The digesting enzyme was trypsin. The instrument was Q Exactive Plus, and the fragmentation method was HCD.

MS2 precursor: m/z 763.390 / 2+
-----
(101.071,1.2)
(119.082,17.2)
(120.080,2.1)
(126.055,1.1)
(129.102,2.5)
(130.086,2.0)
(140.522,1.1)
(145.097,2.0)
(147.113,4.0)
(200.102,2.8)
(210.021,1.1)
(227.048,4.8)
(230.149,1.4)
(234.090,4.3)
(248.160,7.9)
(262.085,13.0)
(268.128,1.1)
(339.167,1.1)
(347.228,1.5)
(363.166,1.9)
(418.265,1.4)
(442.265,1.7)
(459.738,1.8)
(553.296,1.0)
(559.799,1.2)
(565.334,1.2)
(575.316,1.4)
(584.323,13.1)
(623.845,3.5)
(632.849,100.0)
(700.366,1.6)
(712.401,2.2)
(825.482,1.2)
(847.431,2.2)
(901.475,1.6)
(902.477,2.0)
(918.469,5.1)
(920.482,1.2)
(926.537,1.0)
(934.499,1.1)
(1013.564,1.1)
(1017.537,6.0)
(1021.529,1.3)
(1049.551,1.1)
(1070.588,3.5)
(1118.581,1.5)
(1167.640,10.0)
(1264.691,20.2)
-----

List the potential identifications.
TC(cam)PPGSTIFFAVTK [very high, 99%]

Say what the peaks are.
{"120.080": "imm F", "129.102": "y(1)-H2O", "130.086": "y(1)-NH3", "147.113": "y(1)", "230.149": "y(2)-H2O", "234.090": "a(2)", "248.160": "y(2)", "262.085": "b(2)", "339.167": "internal-PPGS", "347.228": "y(3)", "418.265": "y(4)", "553.296": "internal-PPGSTI", "565.334": "y(5)", "575.316": "y(11)-H2O++", "584.323": "y(11)++", "623.845": "y(12)-H2O++", "632.849": "y(12)++", "712.401": "y(6)", "825.482": "y(7)", "926.537": "y(8)", "1013.564": "y(9)", "1070.588": "y(10)", "1167.640": "y(11)", "1264.691": "y(12)"}

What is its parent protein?
Chalcone-flavonone isomerase family protein (Mp_6g05290, A0AAF6BNR7), residues 194 to 207 (other genes whose proteins hold it: 1).